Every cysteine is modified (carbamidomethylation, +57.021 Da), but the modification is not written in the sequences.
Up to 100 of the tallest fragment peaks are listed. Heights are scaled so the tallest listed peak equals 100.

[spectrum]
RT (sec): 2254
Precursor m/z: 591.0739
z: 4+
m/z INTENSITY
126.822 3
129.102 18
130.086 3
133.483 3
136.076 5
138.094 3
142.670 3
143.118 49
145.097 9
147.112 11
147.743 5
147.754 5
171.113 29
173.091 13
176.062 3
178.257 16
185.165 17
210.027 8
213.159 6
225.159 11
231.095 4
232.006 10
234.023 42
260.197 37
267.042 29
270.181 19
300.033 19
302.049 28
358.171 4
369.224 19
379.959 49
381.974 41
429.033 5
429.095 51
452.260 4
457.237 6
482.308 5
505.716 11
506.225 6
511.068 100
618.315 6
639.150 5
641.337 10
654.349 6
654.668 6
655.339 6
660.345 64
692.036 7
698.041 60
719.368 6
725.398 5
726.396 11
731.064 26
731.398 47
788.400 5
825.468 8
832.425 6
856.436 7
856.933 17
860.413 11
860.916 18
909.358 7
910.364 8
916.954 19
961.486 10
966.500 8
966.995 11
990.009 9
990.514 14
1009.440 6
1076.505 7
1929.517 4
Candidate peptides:
1. GLVLGPIHKNQKDEINETDLK [secure, 99%]
Modified residues: none | Calculated monoisotopic mass: 2360.2700 Da | Precursor mass error: -1.5 ppm | Explained intensity: 37% | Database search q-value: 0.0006 | From protein: Amino acid transporter heavy chain SLC3A2 (Slc3a2, P10852) | Residues: 151-171 | Measured neutral mass: 2360.266 Da
Assignments: 129.102 [y1-H2O], 130.086 [y1-NH3], 143.118 [a2], 147.112 [y1], 171.113 [b2], 260.197 [y2], 270.181 [b3], 641.337 [y16+++], 660.345 [y17+++], 698.041 [y18+++], 719.368 [y6], 731.064 [y19+++], 731.398 [y19+++ iso1], 856.436 [y14++], 961.486 [y8], 990.009 [y17++], 990.514 [y17++ iso1], 1076.505 [y9]

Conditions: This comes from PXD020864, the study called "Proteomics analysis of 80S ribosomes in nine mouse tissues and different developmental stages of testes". Species of origin: Mus musculus. Experimental condition: material: brain; time: adult; extract: 80S ribosome (monosome) proteins. Digested with trypsin. Spectra from Orbitrap Fusion Lumos, fragmentation method HCD.